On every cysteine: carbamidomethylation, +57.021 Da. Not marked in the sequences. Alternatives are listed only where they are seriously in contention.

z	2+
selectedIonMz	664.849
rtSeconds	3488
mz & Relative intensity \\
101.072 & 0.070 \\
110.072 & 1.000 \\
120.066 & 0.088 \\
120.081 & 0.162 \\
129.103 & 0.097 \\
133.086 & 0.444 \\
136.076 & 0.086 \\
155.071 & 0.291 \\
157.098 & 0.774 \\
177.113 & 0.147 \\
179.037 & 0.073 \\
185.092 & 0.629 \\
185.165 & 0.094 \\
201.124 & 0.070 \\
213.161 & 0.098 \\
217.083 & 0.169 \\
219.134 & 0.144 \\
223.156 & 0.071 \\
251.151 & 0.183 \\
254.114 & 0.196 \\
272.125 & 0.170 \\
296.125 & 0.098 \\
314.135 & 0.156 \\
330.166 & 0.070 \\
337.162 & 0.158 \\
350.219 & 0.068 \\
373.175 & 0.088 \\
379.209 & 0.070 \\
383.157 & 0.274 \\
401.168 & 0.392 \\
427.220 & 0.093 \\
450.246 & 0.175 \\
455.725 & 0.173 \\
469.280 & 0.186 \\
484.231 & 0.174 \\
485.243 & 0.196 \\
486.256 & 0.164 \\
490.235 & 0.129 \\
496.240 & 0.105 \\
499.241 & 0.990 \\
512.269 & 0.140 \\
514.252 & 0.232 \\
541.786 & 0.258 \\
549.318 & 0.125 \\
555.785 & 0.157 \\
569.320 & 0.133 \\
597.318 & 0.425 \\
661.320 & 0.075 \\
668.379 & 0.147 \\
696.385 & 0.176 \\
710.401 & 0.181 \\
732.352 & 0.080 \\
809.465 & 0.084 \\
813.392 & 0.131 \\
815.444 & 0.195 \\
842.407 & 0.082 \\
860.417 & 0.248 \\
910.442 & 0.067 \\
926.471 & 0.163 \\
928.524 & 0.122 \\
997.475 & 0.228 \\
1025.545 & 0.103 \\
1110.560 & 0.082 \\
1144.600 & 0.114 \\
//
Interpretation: SPSELFAQHIVT (prob. 98%)
Modified residues: none
Elemental formula: C60H93N15O19
Bond coverage: 10 of 11
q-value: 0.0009
From protein: Thyroid hormone receptor-associated protein 3 (THRAP3, Q9Y2W1)
Peptide ends: one end was not made by the enzyme
Residues the ladder does not order: S1-P2
Ion assignments: 101.072 (Q immonium); 110.072 (H immonium); 120.066 (y1); 120.081 (F immonium); 157.098 (a2); 185.092 (b2); 185.165 (int IV-CO); 201.124 (y2-H2O); 213.161 (int IV); 217.083 (int SE); 219.134 (y2); 223.156 (int HI-CO); 251.151 (int HI); 254.114 (b3-H2O); 272.125 (b3); 296.125 (int PSE-H2O); 314.135 (int PSE); 330.166 (int SEL); 337.162 (int AQH); 350.219 (int HIV); 373.175 (a4); 379.209 (int QHI); 383.157 (b4-H2O); 401.168 (b4); 427.220 (int PSEL); 450.246 (int AQHI); 469.280 (y4); 484.231 (int FAQH); 486.256 (a5); 490.235 (b9-H2O²⁺); 496.240 (b5-H2O); 499.241 (b9²⁺); 514.252 (b5); 555.785 (b10²⁺); 661.320 (b6); 668.379 (y6); 732.352 (b7); 815.444 (y7); 842.407 (b8-H2O); 860.417 (b8); 928.524 (y8); 997.475 (b9); 1110.560 (b10); 1144.600 (y10)

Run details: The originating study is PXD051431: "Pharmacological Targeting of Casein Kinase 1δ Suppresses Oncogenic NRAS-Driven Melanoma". Sampled organism(s): Homo sapiens. Conditions of this sample: strain: SK-MEL-103; material: cells; treatment: bait: empty vector (FLAG-S); extract: tandem affinity purification (anti-FLAG then S-protein). Protease: trypsin. Tandem mass spectra were obtained on Q Exactive by means of HCD fragmentation.